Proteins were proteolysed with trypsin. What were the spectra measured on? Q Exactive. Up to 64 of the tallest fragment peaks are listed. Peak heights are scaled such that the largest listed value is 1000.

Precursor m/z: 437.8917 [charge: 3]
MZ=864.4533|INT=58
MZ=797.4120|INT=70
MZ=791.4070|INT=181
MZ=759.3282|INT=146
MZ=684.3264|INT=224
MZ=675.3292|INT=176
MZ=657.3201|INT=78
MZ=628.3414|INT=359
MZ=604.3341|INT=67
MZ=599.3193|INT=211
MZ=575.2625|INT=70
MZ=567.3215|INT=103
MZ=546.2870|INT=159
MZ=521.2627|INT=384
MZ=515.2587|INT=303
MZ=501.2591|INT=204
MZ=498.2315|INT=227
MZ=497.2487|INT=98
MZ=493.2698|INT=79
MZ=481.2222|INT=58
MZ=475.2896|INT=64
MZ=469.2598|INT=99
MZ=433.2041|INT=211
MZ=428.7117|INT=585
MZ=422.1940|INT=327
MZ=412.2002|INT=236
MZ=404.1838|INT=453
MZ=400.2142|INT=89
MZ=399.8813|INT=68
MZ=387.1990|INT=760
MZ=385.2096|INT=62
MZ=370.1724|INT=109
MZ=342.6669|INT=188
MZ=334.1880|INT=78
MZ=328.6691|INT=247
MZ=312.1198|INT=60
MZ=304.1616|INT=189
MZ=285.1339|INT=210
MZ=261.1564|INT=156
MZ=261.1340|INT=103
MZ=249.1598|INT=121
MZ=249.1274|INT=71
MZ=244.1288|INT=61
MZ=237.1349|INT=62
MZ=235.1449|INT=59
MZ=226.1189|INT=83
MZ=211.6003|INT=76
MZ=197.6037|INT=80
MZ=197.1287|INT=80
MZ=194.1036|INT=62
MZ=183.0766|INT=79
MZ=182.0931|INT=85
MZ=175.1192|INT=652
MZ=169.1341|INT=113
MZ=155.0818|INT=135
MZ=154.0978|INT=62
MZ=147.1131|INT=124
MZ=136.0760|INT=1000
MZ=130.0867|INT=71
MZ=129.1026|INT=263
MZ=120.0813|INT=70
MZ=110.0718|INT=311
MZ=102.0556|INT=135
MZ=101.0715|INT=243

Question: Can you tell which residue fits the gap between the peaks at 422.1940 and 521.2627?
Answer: The peaks are 99.0687 apart, matching valine (V) with residue mass 99.0684.

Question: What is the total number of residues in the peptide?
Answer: The peptide is 10 residues long.

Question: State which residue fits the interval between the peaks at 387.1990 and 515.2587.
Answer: Taking the difference yields 128.0597, in agreement with glutamine (Q), residue mass 128.0586.

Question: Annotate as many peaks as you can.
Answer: 101.07 = Imm-Q, 110.07 = Imm-H, 120.08 = Imm-F, 136.08 = Imm-Y, 175.12 = y1, 194.10 = y3^2+, 211.60 = b3^2+, 226.12 = QP internal, 237.13 = HV internal, 249.13 = y4-18^2+, 261.13 = b4^2+, 285.13 = b2, 342.67 = b5^2+, 370.17 = y3-17, 387.20 = y3, 404.18 = b3-18, 422.19 = b3, 493.27 = a4, 497.25 = y4-18, 498.23 = y4-17, 515.26 = y4, 521.26 = b4, 628.34 = y5, 684.33 = b5, 791.41 = y6, 797.41 = b6

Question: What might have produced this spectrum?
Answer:
#1 HFHVYIQPDR 99%